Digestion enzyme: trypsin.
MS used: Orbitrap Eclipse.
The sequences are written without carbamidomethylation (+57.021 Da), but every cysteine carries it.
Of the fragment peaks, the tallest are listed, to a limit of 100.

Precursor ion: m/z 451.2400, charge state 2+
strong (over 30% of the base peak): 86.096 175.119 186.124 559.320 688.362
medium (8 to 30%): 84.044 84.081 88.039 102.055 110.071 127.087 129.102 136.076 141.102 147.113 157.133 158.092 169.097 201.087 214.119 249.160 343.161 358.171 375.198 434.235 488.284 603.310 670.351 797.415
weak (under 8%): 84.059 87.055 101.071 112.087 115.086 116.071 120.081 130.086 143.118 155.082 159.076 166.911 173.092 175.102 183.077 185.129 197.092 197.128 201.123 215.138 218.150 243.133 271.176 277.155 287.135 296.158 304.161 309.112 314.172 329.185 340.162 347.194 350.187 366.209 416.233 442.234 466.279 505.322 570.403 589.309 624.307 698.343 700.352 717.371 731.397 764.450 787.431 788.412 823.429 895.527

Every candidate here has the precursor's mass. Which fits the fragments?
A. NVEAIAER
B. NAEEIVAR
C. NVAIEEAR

Candidate A.

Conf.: 99%
Explained peaks:
84.044: immonium E-H2O
86.096: immonium L/I
87.055: a1+
102.055: immonium E
112.087: immonium R-NH3
157.133: int(AI-CO)
158.092: y1-NH3+
173.092: int(EA-CO)
175.119: y1+
183.077: int(EA-H2O)
185.129: int(AI)
186.124: a2+
197.092: b2-NH3+
201.087: int(EA)
214.119: b2+
287.135: y2-NH3+
304.161: y2+
314.172: int(EAI)
343.161: b3+
358.171: y3-NH3+
375.198: y3+
442.234: parent-H2O++
488.284: y4+
559.320: y5+
670.351: y6-H2O+
688.362: y6+
787.431: y7+